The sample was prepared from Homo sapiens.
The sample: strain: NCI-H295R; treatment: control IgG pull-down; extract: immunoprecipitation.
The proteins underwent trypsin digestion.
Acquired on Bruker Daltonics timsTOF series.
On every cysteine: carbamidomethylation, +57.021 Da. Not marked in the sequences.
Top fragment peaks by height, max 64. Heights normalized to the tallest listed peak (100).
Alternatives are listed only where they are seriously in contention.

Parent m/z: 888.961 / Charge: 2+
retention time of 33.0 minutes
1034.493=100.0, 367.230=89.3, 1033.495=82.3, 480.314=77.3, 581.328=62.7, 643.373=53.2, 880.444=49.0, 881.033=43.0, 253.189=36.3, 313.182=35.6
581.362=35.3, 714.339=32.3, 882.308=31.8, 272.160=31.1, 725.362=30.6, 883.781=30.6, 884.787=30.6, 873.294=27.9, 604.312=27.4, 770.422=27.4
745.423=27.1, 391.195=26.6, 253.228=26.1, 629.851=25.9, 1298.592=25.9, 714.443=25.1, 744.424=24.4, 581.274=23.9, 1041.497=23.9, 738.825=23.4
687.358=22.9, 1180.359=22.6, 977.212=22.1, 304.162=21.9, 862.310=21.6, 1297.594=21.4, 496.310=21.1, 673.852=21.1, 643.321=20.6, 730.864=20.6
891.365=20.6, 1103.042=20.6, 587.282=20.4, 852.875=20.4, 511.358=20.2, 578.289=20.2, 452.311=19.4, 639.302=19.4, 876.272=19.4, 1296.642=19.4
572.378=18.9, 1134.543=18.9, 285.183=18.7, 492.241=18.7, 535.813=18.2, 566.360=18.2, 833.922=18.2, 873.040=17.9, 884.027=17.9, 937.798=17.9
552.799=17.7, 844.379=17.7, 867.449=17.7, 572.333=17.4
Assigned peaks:
304.162: y2
1033.495: y8
1134.543: y9
1297.594: y10
253.189: b2
367.230: b3
480.314: b4
643.373: b5
744.424: b6
880.444: precursor-17^2
391.195: int NLY
492.241: int NLYT
1034.493: y8 iso1
1298.592: y10 iso1
Best hit: [Delta:H(2)C(2)]-ILNLYTPLNEFEER (0.40)